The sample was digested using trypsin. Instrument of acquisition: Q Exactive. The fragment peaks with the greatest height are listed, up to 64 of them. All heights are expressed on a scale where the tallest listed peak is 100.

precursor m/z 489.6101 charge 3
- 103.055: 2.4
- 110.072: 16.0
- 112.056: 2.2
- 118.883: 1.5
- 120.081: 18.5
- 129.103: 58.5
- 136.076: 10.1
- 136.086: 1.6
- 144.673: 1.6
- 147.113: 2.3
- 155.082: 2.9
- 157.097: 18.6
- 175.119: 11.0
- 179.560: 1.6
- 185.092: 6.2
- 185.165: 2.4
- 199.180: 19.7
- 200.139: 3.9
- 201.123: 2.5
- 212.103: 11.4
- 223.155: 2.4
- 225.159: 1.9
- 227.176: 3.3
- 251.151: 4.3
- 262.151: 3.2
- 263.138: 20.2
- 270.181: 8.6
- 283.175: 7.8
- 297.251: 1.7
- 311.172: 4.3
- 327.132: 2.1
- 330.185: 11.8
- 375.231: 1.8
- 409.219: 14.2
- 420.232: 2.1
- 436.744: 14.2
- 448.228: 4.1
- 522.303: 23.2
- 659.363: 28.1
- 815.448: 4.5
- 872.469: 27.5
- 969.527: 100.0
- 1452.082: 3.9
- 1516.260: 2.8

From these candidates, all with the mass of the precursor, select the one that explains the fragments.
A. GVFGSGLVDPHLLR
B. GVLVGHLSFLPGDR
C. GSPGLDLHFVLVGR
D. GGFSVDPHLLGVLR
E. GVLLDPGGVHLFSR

E = GVLLDPGGVHLFSR. How many b and y ions does each candidate match? 2 for A, 3 for B, 1 for C, 1 for D and 12 for E.

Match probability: 0.99
Identified fragments: 110.072: H immonium, 120.081: F immonium, 129.103: a2, 155.082: internal-PG, 157.097: b2, 175.119: y1, 199.180: internal-LL-CO, 212.103: internal-PGG, 223.155: internal-HL-CO, 227.176: internal-LL, 251.151: internal-HL, 262.151: y2, 270.181: b3, 311.172: internal-PGGV, 327.132: internal-DPGG, 330.185: y5^2+, 409.219: y3, 436.744: y8^2+, 448.228: internal-PGGVH, 522.303: y4, 659.363: y5, 815.448: y7, 872.469: y8, 969.527: y9